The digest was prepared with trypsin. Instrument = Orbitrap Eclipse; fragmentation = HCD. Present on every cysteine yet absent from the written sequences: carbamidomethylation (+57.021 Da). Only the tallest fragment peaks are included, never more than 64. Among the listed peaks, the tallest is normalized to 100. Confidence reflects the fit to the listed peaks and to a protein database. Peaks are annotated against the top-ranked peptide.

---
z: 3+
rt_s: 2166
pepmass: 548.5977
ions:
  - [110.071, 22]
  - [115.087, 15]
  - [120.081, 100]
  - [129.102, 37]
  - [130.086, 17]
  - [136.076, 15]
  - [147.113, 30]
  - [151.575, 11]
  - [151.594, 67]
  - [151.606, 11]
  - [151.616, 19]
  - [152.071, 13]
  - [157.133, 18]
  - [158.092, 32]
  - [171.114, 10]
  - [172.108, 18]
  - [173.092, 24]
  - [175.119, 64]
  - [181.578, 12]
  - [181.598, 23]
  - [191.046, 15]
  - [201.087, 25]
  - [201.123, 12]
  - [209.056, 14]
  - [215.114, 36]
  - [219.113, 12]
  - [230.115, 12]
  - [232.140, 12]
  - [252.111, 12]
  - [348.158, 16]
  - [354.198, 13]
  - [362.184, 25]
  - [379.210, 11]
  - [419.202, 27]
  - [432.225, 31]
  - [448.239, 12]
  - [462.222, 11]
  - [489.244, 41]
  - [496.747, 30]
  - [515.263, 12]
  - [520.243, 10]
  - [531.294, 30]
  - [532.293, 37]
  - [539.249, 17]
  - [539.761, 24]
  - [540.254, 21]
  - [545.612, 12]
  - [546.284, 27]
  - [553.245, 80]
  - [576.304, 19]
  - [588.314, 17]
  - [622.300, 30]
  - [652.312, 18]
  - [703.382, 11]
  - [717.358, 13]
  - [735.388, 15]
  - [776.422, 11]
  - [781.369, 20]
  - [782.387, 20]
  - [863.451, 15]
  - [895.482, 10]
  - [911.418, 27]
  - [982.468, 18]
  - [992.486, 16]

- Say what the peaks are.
  553.245	y5
175.119	y1
489.244	y5-CH4SO
158.092	y1-NH3
432.225	b7++
622.300	b5
496.747	b8++
546.284	b9++
362.184	b3-NH3
181.598	b3-NH3++
110.071	imm. H
781.369	y7
652.312	y6
588.314	y6-CH4SO
992.486	b8
735.388	b6
863.451	b7
717.358	y7-CH4SO
379.210	b3

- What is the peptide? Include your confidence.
  LQHNEIQEVGSSM(+15.99)R
ID confidence: secure

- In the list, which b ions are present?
  b3, b5, b6, b7, b8 and b9.

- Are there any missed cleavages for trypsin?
  None present.

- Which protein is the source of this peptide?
  Fibromodulin (FMOD, Q06828), residues 207 to 220.

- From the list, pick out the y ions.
  y1, y5, y6 and y7.